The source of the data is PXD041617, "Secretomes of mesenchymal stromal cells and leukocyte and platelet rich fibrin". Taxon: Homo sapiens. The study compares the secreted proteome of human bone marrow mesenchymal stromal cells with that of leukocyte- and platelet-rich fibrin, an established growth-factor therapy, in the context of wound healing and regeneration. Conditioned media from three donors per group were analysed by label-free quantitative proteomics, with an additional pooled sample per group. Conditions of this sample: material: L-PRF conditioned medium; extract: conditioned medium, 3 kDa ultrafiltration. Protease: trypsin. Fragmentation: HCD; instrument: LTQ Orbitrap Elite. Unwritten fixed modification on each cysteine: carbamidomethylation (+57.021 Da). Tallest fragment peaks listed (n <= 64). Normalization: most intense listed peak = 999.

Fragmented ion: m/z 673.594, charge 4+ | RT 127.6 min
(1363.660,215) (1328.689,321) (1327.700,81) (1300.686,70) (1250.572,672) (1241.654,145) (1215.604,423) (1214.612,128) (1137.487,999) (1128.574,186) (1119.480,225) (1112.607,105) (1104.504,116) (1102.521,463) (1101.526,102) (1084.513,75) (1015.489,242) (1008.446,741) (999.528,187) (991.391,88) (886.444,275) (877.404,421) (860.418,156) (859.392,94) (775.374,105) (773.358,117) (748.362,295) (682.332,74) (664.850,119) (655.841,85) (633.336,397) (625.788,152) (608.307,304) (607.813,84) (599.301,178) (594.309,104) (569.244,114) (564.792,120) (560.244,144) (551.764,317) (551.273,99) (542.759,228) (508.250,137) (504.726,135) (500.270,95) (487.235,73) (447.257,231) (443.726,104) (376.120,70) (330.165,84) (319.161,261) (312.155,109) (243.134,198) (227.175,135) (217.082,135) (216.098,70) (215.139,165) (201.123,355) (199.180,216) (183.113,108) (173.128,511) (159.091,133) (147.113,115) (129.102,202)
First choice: ISQ[Deamidated]LTRMGPTELLIEMEDWKGDK
Estimated probability: 0.95
Formula: C117H191N29O39S2; Matched intensity: 70%; Cleavages seen: 13 of 22; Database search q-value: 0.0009; From protein: Fibrinogen beta chain (FGB, P02675); Position in protein: 329-351; Precursor neutral mass: 2690.347 Da; Residues the ladder does not order: I1-S2, L4-E11, G21-D22
Identified fragments: 147.113 [y1+], 319.161 [y3+], 447.257 [y4+], 633.336 [y5+], 748.362 [y6+], 877.404 [y7+], 1008.446 [y8+], 504.726 [y8++], 1137.487 [y9+], 569.244 [y9++], 1250.572 [y10+], 625.788 [y10++], 1363.660 [y11+], 682.332 [y11++], 201.123 [b2+], 330.165 [b3+], 1215.604 [b11+], 608.307 [b11++], 1328.689 [b12+], 664.850 [b12++], 129.102 [y1-H2O+], 859.392 [y7-H2O+], 1119.480 [y9-H2O+], 560.244 [y9-H2O++], 183.113 [b2-H2O+], 312.155 [b3-H2O+], 599.301 [b11-H2O++], 655.841 [b12-H2O++], 173.128 [a2+], 1300.686 [a12+], 199.180 [int. LL-CO], 215.139 [int. LT], 217.082 [int. SQ[Deamidated]], 227.175 [int. LL], 243.134 [int. Q[Deamidated]L], 376.120 [int. MED], 159.091 [imm W]